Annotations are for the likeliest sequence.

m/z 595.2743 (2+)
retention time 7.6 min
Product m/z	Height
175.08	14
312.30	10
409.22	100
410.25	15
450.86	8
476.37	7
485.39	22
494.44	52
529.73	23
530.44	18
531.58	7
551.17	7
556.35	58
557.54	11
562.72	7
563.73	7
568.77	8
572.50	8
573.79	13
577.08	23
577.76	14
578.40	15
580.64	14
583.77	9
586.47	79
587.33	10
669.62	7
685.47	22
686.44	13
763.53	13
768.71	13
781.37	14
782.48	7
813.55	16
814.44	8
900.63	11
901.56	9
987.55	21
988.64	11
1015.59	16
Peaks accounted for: 312.30 y2 | 409.22 y3 | 556.35 y4 | 685.47 y5 | 813.55 y6 | 900.63 y7 | 450.86 y7^2 | 987.55 y8 | 494.44 y8^2 | 529.73 y9^2 | 781.37 b7 | 1015.59 b9 | 763.53 b7-H2O | 175.08 y1 or a2 | 586.47 precursor-H2O^2 | 410.25 y3 isotope | 557.54 y4 isotope | 686.44 y5 isotope | 782.48 b7 isotope | 814.44 y6 isotope | 988.64 y8 isotope
Top candidate: MASSQEFPHR (almost certain)
Modified residues: none; Elemental formula: C50H76N16O16S; Error: -0.5 ppm; Share of listed intensity explained: 70%; Bonds covered: 9 of 9; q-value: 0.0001; Organism: Trypanosoma brucei; Precursor neutral mass: 1188.534 Da; Stretches of unproven order: none

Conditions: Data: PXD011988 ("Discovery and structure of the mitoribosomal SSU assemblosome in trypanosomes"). The sample originates from Trypanosoma brucei brucei TREU927. Sample conditions: strain: TREU927; material: affinity-purified mitoribosomal small subunit assembly intermediate. The peptides result from digestion with trypsin. Recorded on LTQ Orbitrap Elite. Fragment masses are of low resolution, good to about 0.5 m/z.